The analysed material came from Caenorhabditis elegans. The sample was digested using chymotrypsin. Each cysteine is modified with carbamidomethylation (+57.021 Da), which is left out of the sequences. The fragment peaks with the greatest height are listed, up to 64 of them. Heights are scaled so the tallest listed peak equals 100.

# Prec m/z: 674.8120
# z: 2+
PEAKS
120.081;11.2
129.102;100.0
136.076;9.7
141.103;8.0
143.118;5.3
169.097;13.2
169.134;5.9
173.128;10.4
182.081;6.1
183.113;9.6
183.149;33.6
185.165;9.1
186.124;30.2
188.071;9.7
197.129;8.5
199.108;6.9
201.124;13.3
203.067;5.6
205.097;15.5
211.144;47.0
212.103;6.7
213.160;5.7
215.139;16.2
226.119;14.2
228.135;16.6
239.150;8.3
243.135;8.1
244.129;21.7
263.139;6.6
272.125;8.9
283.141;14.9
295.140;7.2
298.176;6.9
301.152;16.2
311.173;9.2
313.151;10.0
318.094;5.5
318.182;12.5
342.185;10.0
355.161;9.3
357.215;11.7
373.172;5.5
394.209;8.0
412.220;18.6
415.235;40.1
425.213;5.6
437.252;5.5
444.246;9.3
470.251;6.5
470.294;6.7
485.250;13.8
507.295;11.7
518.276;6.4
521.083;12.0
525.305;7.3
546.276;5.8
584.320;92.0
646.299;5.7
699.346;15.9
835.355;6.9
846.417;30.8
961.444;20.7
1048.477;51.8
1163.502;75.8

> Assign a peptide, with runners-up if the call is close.
- GKDSDFDVRYF	confident, 99%

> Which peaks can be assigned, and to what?
m/z 120.081: immonium F
m/z 136.076: immonium Y
m/z 169.097: b2-NH3
m/z 186.124: b2
m/z 283.141: b3-H2O
m/z 301.152: b3
m/z 318.094: int(DSD)
m/z 485.250: y3
m/z 518.276: int(FDVR)
m/z 584.320: y4
m/z 646.299: y10++
m/z 699.346: y5
m/z 846.417: y6
m/z 961.444: y7
m/z 1048.477: y8
m/z 1163.502: y9

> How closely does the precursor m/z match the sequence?
From the calculated m/z, 674.8120, an error of -0.1 ppm follows.

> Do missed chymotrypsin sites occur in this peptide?
The peptide has 2, after F6 and Y10.